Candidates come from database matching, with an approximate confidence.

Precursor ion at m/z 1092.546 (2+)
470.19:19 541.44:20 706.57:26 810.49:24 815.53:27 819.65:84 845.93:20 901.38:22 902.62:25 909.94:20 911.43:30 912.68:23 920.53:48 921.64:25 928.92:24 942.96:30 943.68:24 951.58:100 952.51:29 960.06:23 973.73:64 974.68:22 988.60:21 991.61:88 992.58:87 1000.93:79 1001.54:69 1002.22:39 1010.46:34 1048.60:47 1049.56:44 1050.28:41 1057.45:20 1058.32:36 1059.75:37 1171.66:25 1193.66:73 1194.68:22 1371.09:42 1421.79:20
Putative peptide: AVLVDHALTAGPGEAESEATVF, probability 0.90
PTMs: none | Chemical formula: C96H150N24O34 | Calculated mass: 2183.0746 Da | Intensity explained: 39% | Cleavage: one end was not made by the enzyme | Stretches of unproven order: V2-A7, P12-A19, T20-F22
Fragment assignments:
  470.19 a5
  706.57 b7
  819.65 b8
  901.38 y18 2+ or b19-H2O 2+
  902.62 b9-H2O
  909.94 b19 2+
  920.53 b9
  921.64 b9 M+1
  973.73 b10-H2O
  974.68 b10-H2O M+1
  991.61 b10
  1048.60 b11
  1057.45 y21 2+
  1193.66 y12
  1194.68 y12 M+1

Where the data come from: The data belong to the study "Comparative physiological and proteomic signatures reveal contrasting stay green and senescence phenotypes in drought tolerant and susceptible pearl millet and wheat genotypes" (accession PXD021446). Organisms in this study: Triticum aestivum and [Pennisetum] glaucum subsp. monodii. The protease here was trypsin. MS/MS on LTQ Orbitrap Elite, fragmentation by CID. MS2 resolution: low (0.5 m/z tolerance).